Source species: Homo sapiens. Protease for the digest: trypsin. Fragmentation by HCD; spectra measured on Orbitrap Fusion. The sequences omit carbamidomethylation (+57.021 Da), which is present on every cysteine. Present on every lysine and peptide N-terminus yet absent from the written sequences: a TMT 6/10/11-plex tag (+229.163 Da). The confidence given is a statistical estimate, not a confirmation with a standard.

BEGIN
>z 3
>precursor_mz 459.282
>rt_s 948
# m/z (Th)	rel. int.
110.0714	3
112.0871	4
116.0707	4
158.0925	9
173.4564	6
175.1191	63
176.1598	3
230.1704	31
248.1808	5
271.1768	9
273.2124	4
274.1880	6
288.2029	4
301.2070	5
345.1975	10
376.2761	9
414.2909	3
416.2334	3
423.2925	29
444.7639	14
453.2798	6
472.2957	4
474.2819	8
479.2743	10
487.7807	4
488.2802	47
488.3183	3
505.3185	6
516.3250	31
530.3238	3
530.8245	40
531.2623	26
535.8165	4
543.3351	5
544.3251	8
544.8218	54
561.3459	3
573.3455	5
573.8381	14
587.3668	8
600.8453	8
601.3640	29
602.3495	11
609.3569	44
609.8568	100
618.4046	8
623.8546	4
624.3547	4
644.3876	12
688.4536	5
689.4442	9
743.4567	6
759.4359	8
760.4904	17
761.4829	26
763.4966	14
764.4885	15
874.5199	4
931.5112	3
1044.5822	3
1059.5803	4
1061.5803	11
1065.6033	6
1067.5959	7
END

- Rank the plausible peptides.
  DADKSIIR - very strong

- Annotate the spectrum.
  112.09,imm R-NH3
158.09,y1-NH3
175.12,y1
230.17,cleaved tag
271.18,y2-NH3
288.20,y2
345.20,b1
414.29,y5-H2O^2
416.23,b2
423.29,y5^2
444.76,b4^2
453.28,parent-H2O^3
472.30,y6-NH3^2
479.27,b5-H2O^2
488.28,b5^2
488.32,y4
516.33,y7^2
531.26,b3
535.82,b6-H2O^2
544.82,b6^2
601.36,b7^2

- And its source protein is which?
  Isoleucine--tRNA ligase, cytoplasmic (IARS1, P41252), residues 372 to 379.

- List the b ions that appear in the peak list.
  b1, b2, b3, b4, b5, b6 and b7.

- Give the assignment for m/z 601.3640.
  What appears at m/z 601.3640 is b7^2, namely the first 7 residues (DADKSII), charge 2+.

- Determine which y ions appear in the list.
  y1, y2, y4, y5 and y7.